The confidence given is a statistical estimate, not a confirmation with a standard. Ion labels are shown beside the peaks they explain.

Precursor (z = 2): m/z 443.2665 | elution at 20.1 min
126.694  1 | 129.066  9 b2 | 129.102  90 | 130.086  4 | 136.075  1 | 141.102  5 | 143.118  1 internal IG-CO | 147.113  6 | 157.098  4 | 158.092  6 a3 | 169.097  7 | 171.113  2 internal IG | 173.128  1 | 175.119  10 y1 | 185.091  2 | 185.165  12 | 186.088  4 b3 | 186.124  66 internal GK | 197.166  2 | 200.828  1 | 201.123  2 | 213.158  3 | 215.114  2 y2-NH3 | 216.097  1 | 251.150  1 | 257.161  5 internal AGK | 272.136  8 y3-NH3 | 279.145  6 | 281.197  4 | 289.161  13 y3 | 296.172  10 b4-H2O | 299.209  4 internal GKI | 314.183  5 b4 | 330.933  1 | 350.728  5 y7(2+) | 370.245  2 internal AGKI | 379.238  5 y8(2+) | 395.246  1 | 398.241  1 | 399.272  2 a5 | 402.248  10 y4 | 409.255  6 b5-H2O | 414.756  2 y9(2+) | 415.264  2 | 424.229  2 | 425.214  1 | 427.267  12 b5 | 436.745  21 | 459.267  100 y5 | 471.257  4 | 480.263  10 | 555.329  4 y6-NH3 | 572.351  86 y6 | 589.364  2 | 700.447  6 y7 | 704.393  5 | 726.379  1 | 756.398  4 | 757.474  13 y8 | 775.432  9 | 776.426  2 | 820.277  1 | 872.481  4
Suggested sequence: GAGKIGLGGR, probability 99%
Molecular formula: C37H68N14O11
Monoisotopic mass: 884.5192 Da
Error: -0.8 ppm
Intensity explained: 64%
Bond coverage: 8 of 9
Source protein: Keratin, type I cytoskeletal 9 (KRT9, P35527)
Protein's organism: Homo sapiens
Order not shown by the fragments: none

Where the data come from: Species of origin: Plasmodium falciparum 3D7. The study characterises PTP7 (PF3D7_0301700), an exported Plasmodium falciparum protein at the Maurer's clefts involved in trafficking the virulence protein EMP1 to the red blood cell surface. GFP-tagged PTP7 was immunoprecipitated from infected red blood cell lysates with GFP-Trap and co-purifying proteins were identified by LC-MS/MS. The sample: material: infected red blood cells, mid-trophozoite stage; genotype: PTP7-GFP endogenous tag; treatment: GFP-Trap pull-down of PTP7-GFP; time: mid-trophozoite stage; medium: RPMI 1640 with human serum and AlbuMAX II, human red blood cells; extract: co-immunoprecipitation eluate (GFP-Trap). Digestion was done with trypsin. Source instrument: Q Exactive HF.